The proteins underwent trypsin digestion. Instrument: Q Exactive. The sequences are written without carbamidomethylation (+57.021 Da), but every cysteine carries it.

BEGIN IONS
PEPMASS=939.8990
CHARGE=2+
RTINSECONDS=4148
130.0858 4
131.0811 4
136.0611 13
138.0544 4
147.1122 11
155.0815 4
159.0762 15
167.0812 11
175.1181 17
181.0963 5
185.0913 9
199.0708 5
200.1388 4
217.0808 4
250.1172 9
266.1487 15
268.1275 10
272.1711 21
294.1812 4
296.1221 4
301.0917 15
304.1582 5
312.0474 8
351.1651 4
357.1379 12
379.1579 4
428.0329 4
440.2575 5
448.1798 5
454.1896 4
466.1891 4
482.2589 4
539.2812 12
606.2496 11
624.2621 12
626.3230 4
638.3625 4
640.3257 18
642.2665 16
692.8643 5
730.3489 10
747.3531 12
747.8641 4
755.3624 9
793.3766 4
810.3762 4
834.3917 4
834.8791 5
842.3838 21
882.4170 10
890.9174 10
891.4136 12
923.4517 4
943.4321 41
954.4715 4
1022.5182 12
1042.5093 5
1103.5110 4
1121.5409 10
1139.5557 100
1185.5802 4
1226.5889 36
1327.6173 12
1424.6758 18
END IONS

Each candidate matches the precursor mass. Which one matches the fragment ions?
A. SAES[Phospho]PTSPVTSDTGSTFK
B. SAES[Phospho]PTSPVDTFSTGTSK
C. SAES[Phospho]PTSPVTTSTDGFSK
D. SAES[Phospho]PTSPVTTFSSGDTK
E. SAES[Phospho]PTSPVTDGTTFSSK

A fits best. Matches (b and y ions) = 14 for A, 8 for B, 9 for C, 9 for D and 9 for E.

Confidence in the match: 0.90
Peak labels: 130.09 y1-17; 131.08 a2; 147.11 y1; 159.08 b2; 167.08 internal-SP-18; 185.09 internal-SP; 199.07 internal-DT-18; 217.08 internal-DT; 294.18 y2; 357.14 b4-98; 454.19 b5-98; 482.26 y4; 539.28 y5; 640.33 y6; 642.27 b7-98; 747.35 y15-98^2+; 755.36 y7; 842.38 y8; 890.92 precursor-98^2+; 891.41 precursor-98^2+ M+1; 943.43 y9; 1042.51 y10; 1121.54 y11-18; 1139.56 y11; 1226.59 y12; 1327.62 y13; 1424.68 y14